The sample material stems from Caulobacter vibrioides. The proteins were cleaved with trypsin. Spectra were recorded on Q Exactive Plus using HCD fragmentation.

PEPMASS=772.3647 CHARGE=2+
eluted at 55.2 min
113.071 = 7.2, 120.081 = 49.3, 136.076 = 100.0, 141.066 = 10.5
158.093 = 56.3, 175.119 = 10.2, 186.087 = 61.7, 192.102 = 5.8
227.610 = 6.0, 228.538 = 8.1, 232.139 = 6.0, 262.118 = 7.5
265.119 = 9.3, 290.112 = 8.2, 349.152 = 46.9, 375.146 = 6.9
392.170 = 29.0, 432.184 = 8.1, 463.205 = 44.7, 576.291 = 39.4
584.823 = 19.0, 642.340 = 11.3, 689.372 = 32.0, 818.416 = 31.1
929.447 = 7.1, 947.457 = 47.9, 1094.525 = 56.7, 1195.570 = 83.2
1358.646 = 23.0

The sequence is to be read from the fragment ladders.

The precursor, m/z 772.3647 with charge state 2+, has neutral mass 1542.715 Da.

The y-ion series, read from the C-terminus, with a start of 19.018 (water plus a proton):
y1 175.119: +156.101 = R
y2 232.139: +57.020 = G
y3 392.170: +160.031 = C(+57.02)
y4 463.205: +71.035 = A
y5 576.291: +113.086 = L/I
y6 689.372: +113.081 = L/I
y7 818.416: +129.044 = E
y8 947.457: +129.041 = E
y9 1094.525: +147.068 = F
y10 1195.570: +101.045 = T
y11 1358.646: +163.076 = Y
What is left from the last y ion to MH+: 185.08 = a gap (could be A + N, or G + Q, in either order)

b series read N-terminus first; origin at a proton (1.007):
b2 186.087: +185.080 = a gap (could be A + N, or G + Q, in either order)
b3 349.152: +163.065 = Y

These steps get as far as <185.080>YTFEELLAC[Carbamidomethyl]GR, leaving the gaps open. Any L could be I.

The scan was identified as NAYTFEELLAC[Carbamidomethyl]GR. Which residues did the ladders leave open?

NA weighs 185.080, for the gap of 185.080.
Peptide mass: 1542.714 Da (calculated).

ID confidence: 99%
Identified fragments: 120.081 imm(F), 136.076 imm(Y), 158.093 a2+, 175.119 y1+, 186.087 b2+, 232.139 y2+, 265.119 internal YT, 349.152 b3+, 375.146 y3-NH3+, 392.170 y3+, 432.184 b4-H2O+, 463.205 y4+, 576.291 y5+, 689.372 y6+, 818.416 y7+, 929.447 y8-H2O+, 947.457 y8+, 1094.525 y9+, 1195.570 y10+, 1358.646 y11+